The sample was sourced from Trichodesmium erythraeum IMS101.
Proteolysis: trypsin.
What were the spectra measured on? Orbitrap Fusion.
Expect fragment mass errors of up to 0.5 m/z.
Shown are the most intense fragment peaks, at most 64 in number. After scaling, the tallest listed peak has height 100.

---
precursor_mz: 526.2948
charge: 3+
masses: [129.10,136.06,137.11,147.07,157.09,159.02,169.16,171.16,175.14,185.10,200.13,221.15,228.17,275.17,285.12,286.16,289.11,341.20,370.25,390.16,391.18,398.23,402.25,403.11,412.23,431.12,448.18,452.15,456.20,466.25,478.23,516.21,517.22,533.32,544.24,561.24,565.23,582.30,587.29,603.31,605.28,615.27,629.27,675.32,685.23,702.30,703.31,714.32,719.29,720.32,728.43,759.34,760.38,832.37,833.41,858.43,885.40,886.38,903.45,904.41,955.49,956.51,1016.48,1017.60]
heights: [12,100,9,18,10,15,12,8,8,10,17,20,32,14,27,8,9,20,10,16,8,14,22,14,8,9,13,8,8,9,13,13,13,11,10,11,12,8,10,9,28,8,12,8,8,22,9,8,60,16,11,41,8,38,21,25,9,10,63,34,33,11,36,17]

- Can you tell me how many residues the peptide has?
  Peptide length = 14 residues.

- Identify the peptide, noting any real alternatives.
  YGLNLLAINSQDKK
Estimated probability: 0.99

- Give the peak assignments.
  136.06: Y immonium
903.45: y8
719.29: y6
832.37: y7
1016.48: y9
904.41: y8 M+1
605.28: y5
858.43: b8
702.30: y6-NH3
833.41: y7 M+1
221.15: b2
147.07: y1
1017.60: y9 M+1
720.32: y6 M+1
390.16: y3
275.17: y2
448.18: b4
565.23: y10^2
561.24: b5
886.38: y8-NH3
544.24: b5-NH3
587.29: y5-H2O
431.12: b4-NH3
703.31: y6-NH3 M+1
452.15: y8^2

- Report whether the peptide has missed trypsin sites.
  The number of missed sites is 1: after K13.